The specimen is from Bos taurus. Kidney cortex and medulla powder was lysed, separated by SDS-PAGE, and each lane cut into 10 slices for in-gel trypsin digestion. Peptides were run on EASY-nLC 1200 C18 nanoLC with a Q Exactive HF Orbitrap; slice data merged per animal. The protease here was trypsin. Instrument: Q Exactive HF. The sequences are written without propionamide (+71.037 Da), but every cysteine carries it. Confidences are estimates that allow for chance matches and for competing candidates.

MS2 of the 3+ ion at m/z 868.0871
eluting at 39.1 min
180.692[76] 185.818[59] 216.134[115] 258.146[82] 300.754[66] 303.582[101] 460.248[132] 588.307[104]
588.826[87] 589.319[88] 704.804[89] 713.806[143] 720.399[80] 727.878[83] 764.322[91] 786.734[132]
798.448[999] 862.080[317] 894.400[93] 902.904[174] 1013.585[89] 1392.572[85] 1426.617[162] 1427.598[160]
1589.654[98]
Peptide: EDFKERVDEYDYSKPIQGQQK
Estimated probability: 0.90
Calculated monoisotopic mass: 2601.2347 Da; Precursor mass error: +1.8 ppm; Matched intensity: 78%; Cleavages seen: 7 of 20
Matched peaks:
- 216.134: internal SK
- 258.146: y2-17
- 460.248: y4
- 588.307: y5
- 588.826: y10^2
- 704.804: b11-18^2
- 713.806: b11^2
- 727.878: y12^2
- 786.734: y19^3
- 798.448: y7
- 862.080: parent-18^3
- 894.400: b14-17^2
- 902.904: b14^2
- 1013.585: y9
- 1426.617: b11
- 1589.654: b12